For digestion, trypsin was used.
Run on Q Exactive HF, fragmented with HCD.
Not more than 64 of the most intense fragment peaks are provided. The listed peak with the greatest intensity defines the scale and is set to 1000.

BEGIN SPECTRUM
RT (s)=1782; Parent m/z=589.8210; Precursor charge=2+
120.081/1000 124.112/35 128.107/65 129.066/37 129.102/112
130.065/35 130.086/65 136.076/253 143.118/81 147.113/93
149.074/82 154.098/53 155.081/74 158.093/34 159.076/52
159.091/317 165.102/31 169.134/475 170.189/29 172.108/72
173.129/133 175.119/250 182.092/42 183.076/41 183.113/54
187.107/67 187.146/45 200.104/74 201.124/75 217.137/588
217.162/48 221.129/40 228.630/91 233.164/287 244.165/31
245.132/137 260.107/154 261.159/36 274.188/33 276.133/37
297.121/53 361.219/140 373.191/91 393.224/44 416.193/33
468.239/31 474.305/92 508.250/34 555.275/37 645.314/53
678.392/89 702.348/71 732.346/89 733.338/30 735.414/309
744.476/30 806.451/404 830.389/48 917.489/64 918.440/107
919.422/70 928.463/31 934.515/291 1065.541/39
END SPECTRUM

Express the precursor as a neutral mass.
Result 1177.627 Da; calc: (m/z − 1.00728) × 2.

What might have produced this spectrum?
IMQAGGFISVR
Reliability: 99%

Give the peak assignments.
- immonium F, 120.08
- AG internal, 129.07
- y1-NH3, 158.09
- QA-CO internal, 172.11
- IS-CO internal, 173.13
- y1, 175.12
- IS-H2O internal, 183.11
- SV internal, 187.11
- QA internal, 200.10
- IS internal, 201.12
- a2, 217.14
- FI-CO internal, 233.16
- b2, 245.13
- MQ internal, 260.11
- FI internal, 261.16
- y2, 274.19
- y3, 361.22
- b3, 373.19
- y4, 474.31
- y6, 678.39
- y7, 735.41
- y8, 806.45
- y9-NH3, 917.49
- y9, 934.52
- y10, 1065.54